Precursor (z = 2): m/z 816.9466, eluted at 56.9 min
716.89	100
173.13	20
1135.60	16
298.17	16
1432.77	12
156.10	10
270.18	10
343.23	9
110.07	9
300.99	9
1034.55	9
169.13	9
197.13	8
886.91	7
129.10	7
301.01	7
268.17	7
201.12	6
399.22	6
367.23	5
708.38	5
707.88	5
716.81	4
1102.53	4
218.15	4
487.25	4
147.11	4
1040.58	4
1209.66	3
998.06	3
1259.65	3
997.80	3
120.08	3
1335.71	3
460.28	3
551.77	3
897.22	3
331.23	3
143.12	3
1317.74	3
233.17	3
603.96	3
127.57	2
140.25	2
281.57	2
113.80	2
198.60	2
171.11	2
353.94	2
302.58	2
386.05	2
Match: TVPK[Lactyl]TAENFIELAK
How sure: 90%
Other contenders: n/a
Chemical formula: C74H121N17O24 | Calculated mass: 1631.8770 Da | Precursor error: +1.0 ppm | Intensity explained: 66% | Cleavages seen: 8 of 13 | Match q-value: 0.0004 | Order not fixed by the main ion series: T1-V2, A6-I10
Fragment matches: 716.89 [y(12)(2+)], 173.13 [a(2)], 1135.60 [y(10)], 298.17 [b(3)], 1432.77 [y(12)], 270.18 [a(3)], 1034.55 [y(9)], 169.13 [internal-VP-CO], 197.13 [internal-VP], 129.10 [y(1)-H2O], 201.12 [b(2)], 399.22 [internal-PK[Lactyl]T], 708.38 [b(12)(2+)], 707.88 [y(12)-H2O(2+)], 218.15 [y(2)], 147.11 [y(1)], 120.08 [F immonium], 1335.71 [y(11)], 460.28 [y(4)], 331.23 [y(3)]

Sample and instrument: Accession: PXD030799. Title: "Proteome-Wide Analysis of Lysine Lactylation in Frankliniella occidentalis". Source species: Frankliniella sp. BIOUG14947-G11. Sample details: material: whole insect; extract: anti-lactyllysine immunoaffinity enrichment. Protease for the digest: trypsin. These are HCD spectra acquired on Q Exactive HF.